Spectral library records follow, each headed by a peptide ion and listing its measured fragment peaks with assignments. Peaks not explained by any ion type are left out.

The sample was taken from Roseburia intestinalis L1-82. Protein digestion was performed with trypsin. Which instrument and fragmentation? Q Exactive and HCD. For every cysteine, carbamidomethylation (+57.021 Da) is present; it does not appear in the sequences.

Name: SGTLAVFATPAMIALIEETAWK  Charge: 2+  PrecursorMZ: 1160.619
#1 169.097: 164 "int. PA"
#2 171.113: 83 "int. AV"
#3 185.128: 164 "int. LA"
#4 215.139: 131 "int. TL"
#5 228.097: 333 "b3-H2O"
#6 246.108: 440 "b3"
#7 247.144: 80 "int. VF"
#8 268.165: 86 "int. TLA-H2O"
#9 284.196: 97 "int. LAV"
#10 286.176: 83 "int. TLA"
#11 300.137: 198 "int. PAM"
#12 318.181: 109 "int. AVF"
#13 333.192: 148 "y2"
#14 341.181: 359 "b4-H2O"
#15 343.198: 124 "int. GTLA"
#16 359.192: 174 "b4"
#17 402.235: 179 "a5"
#18 412.219: 837 "b5-H2O"
#19 430.229: 713 "b5"
#20 501.304: 145 "a6"
#21 505.276: 161 "y4"
#22 511.287: 426 "b6-H2O"
#23 529.298: 311 "b6"
#24 597.343: 325 "int. PAMIAL"
#25 634.318: 149 "y5"
#26 658.356: 152 "b7-H2O"
#27 729.393: 83 "b8-H2O"
#28 763.363: 242 "y6"
#29 830.442: 112 "b9-H2O"
#30 876.446: 200 "y7"
#31 989.531: 152 "y8"
#32 1060.564: 178 "y9"
#33 1173.659: 90 "y10"
#34 1472.781: 1000 "y13"
#35 1573.828: 359 "y14"
#36 1644.865: 342 "y15"
#37 1791.935: 420 "y16"
#38 1891.003: 122 "y17"
Confidence: 99%